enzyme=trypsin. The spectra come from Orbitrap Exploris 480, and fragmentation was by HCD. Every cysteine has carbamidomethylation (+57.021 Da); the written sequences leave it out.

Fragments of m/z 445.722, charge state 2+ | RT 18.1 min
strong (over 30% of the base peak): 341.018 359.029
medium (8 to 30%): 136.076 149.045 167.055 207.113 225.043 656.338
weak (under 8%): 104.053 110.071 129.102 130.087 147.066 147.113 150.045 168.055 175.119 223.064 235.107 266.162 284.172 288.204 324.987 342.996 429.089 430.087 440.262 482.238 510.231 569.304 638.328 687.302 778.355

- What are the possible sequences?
  AYSEGVHK (very strong)

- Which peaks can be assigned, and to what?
  110.071 immonium H
129.102 y1-H2O
130.087 y1-NH3
136.076 immonium Y
147.113 y1
207.113 a2
235.107 b2
266.162 y2-H2O
284.172 y2
440.262 y4
569.304 y5
638.328 y6-H2O
656.338 y6